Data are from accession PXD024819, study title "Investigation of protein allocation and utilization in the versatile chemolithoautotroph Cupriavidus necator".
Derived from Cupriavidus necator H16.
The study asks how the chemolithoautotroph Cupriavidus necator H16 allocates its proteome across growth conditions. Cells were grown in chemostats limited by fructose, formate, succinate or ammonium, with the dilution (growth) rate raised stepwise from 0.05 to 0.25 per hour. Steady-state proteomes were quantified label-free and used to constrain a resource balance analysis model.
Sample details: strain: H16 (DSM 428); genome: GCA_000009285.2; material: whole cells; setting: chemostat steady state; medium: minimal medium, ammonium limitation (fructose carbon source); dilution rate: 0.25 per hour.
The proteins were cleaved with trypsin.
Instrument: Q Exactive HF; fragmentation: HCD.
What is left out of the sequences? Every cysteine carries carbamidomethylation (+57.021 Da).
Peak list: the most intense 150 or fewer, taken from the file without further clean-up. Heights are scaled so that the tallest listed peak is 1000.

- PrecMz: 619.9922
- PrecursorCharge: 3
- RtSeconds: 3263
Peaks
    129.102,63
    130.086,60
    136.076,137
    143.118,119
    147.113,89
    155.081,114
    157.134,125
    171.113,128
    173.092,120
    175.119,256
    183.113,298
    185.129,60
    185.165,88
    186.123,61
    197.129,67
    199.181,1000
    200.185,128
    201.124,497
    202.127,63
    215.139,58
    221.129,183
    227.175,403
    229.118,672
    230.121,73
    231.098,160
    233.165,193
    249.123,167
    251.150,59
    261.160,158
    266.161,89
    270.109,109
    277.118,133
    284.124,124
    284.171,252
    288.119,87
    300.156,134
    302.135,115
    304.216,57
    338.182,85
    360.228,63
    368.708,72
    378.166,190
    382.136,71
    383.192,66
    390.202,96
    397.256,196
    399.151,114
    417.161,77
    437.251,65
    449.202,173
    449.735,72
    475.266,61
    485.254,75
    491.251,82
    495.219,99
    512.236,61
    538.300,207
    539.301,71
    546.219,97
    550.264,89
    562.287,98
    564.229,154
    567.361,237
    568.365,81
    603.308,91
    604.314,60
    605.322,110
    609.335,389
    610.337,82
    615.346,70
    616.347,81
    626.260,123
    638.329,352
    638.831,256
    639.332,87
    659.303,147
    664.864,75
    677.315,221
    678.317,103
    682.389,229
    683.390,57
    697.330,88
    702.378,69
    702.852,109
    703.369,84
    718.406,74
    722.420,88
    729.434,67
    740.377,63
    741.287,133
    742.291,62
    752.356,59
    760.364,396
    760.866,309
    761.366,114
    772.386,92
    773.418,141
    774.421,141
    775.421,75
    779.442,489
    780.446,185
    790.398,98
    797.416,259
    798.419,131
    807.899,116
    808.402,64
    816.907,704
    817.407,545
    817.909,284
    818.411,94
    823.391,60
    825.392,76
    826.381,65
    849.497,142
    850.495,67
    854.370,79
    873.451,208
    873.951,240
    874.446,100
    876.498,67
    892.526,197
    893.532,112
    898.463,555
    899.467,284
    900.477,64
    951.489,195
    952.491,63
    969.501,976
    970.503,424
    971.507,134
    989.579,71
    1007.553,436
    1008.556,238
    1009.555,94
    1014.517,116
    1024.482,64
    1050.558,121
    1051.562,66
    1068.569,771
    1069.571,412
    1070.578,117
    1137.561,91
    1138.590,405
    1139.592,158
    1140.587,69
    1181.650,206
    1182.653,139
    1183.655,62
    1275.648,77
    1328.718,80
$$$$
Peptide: LDATEFIVATDN(+0.98)GILHK (99%)
Modified residues: deamidation on N12 | Chemical formula: C83H132N20O28 | Calculated monoisotopic mass: 1856.9520 Da | Intensity explained: 40% | Bonds covered: 13 of 16 | Protein's organism: Cupriavidus necator | Order not shown by the fragments: L1-D2, T4-E5, G13-I14
Peak labels: y1-H2O = 129.10, y1-NH3 = 130.09, y1 = 147.11, a2 = 201.12, a2 iso1 = 202.13, b2 = 229.12, b2 iso1 = 230.12, y2-H2O = 266.16, internal DAT-H2O = 270.11, internal ATE-H2O = 284.12, y2 = 284.17, internal DAT = 288.12, b3 = 300.16, internal ATE = 302.14, internal FIV = 360.23, internal TEF = 378.17, b4-H2O = 383.19, y7-H2O++ = 390.20, y3 = 397.26, internal DATE = 417.16, internal ATEF = 449.20, y8++ = 449.74, y9++ = 485.25, internal TEFI = 491.25, b5-H2O = 512.24, y5 = 567.36, y5 iso1 = 568.37, b6-H2O = 659.30, y12++ = 664.86, b6 = 677.32, b6 iso1 = 678.32, y6 = 682.39, y6 iso1 = 683.39, b7-H2O = 772.39, b7 = 790.40, y7 = 797.42, y7 iso1 = 798.42, y8 = 898.46, y8 iso1 = 899.47, y8 iso2 = 900.48, y9-H2O = 951.49, y9-H2O iso1 = 952.49, y9 = 969.50, y9 iso1 = 970.50, y9 iso2 = 971.51, y10-H2O = 1050.56, y10-H2O iso1 = 1051.56, y10 = 1068.57, y10 iso1 = 1069.57, y10 iso2 = 1070.58, y11 = 1181.65, y11 iso1 = 1182.65, y11 iso2 = 1183.66, y12 = 1328.72